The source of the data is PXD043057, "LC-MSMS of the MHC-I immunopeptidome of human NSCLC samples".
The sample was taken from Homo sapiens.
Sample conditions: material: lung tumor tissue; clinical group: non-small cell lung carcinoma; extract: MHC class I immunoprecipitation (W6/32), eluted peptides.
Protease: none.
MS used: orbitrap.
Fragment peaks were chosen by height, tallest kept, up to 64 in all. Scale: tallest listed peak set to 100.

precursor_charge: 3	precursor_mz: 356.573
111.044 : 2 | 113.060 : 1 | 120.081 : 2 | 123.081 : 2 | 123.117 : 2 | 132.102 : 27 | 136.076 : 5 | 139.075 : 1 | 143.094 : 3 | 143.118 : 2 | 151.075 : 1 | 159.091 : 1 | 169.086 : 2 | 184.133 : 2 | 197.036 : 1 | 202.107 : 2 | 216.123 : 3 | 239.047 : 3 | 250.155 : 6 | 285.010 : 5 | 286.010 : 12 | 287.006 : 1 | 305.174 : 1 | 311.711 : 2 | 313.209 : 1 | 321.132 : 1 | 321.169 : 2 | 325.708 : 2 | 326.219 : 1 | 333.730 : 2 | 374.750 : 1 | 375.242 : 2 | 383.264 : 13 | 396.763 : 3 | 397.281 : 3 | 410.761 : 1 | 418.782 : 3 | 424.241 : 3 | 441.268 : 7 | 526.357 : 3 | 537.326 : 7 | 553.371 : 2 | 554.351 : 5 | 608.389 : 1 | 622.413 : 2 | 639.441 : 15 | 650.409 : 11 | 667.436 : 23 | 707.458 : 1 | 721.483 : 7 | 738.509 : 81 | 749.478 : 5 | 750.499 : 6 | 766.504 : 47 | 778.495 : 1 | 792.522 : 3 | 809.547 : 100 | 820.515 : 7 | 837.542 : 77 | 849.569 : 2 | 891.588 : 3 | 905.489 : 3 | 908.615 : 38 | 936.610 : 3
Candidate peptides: {"RQRLLVAVL": 0.99}
PTMs: none
Theoretical neutral mass: 1066.6975 Da
Protein match: Chondroitin sulfate synthase 2 (CHPF, Q8IZ52)
Location: 116-124
Species: Homo sapiens
Neutral mass: 1066.697 Da
Residues the ladder does not order: R1-R3
Annotation:
* 132.10 = y1
* 441.27 = b3
* 554.35 = b4
* 667.44 = b5
* 766.50 = b6
* 837.54 = b7
* 936.61 = b8
* 383.26 = y4-H2O
* 424.24 = b3-NH3
* 537.33 = b4-NH3
* 650.41 = b5-NH3
* 325.71 = b5-NH3^2
* 749.48 = b6-NH3
* 374.75 = b6-H2O^2
* 375.24 = b6-NH3^2
* 820.52 = b7-NH3
* 410.76 = b7-NH3^2
* 526.36 = a4
* 639.44 = a5
* 738.51 = a6
* 809.55 = a7
* 908.62 = a8
* 397.28 = internal LLVA